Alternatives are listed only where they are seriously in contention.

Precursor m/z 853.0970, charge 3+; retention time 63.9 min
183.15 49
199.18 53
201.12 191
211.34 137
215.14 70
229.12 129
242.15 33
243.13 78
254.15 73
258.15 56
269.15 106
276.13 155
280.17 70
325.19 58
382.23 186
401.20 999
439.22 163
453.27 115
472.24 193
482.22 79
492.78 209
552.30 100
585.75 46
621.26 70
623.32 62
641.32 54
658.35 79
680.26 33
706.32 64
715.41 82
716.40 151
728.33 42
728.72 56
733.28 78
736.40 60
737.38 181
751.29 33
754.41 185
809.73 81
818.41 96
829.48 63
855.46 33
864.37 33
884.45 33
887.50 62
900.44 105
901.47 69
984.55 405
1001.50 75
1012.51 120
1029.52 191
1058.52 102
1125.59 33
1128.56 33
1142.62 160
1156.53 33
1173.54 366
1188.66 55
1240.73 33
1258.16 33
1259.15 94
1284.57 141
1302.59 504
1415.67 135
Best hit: EVLNQGLFQIIEN[Deamidated]GTYNAIYEK - 99%
Modifications: deamidation on N13; Monoisotopic mass: 2556.2748 Da; Error: -2.2 ppm; Intensity explained: 44%; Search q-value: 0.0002; Precursor neutral mass: 2556.269 Da; Residues the ladder does not order: E1-V2, L3-G6, Q9-I10, N17-A18, Y20-K22
Assignments:
183.15 49 none
199.18 53 none
201.12 191 a2
211.34 137 none
215.14 70 internal-IE-CO
229.12 129 b2
242.15 33 internal-QI
243.13 78 internal-IE
254.15 73 none
258.15 56 y2-H2O
269.15 106 none
276.13 155 internal-FQ
280.17 70 none
325.19 58 none
382.23 186 none
401.20 999 none
439.22 163 y3
453.27 115 none
472.24 193 none
482.22 79 none
492.78 209 none
552.30 100 y4
585.75 46 none
621.26 70 none
623.32 62 b6-H2O
641.32 54 b6
658.35 79 none
680.26 33 none
706.32 64 none
715.41 82 none
716.40 151 none
728.33 42 none
728.72 56 none
733.28 78 none
736.40 60 b7-H2O
737.38 181 y6
751.29 33 none
754.41 185 b7
809.73 81 none
818.41 96 none
829.48 63 none
855.46 33 none
864.37 33 none
884.45 33 b8-NH3
887.50 62 none
900.44 105 y7
901.47 69 b8
984.55 405 none
1001.50 75 y8
1012.51 120 b9-NH3
1029.52 191 none
1058.52 102 y9
1125.59 33 b10-NH3
1128.56 33 none
1142.62 160 b10
1156.53 33 y10-NH3
1173.54 366 y10
1188.66 55 none
1240.73 33 none
1258.16 33 none
1259.15 94 none
1284.57 141 y11-H2O
1302.59 504 y11
1415.67 135 y12

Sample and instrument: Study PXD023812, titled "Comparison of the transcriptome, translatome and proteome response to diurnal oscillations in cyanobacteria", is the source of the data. The sample was prepared from Synechocystis sp. PCC 6803 substr. GT-I. Conditions of this sample: strain: PCC 6803 substrain GT-I; material: cells; medium: BG-11; setting: turbidostat photobioreactor, artificial day-night light regime, 7% CO2. Proteins were proteolysed with trypsin. These are HCD spectra acquired on Q Exactive HF.